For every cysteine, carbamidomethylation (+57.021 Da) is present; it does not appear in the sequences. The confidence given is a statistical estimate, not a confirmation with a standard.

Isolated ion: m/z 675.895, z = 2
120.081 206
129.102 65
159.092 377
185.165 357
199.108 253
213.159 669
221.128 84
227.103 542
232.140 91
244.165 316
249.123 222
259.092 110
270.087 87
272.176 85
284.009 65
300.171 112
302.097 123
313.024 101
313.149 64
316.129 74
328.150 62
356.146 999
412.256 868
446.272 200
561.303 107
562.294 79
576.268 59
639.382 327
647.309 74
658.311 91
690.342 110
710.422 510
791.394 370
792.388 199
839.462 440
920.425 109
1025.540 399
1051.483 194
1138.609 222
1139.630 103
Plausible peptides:
1. VLLWEAGAVPAPK | almost certain, 99%
Calculated monoisotopic mass: 1349.7707 Da; Backbone bonds with an ion: 7 of 12; From protein: Proline-rich acidic protein 1 (PRAP1, Q96NZ9); Location: 13-25; Order taken from the database: V1-L2, G7-V9, P10-A11, P12-K13
Peaks accounted for: y1-H2O = 129.102; imm(W) = 159.092; a2 = 185.165; b2 = 213.159; y2 = 244.165; LW-CO internal = 272.176; LW internal = 300.171; WE internal = 316.129; y4 = 412.256; y11-NH3++ = 561.303; y7 = 639.382; y8 = 710.422; y9 = 839.462; y10 = 1025.540

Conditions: Organism(s): Homo sapiens. The peptide ions were fragmented by HCD.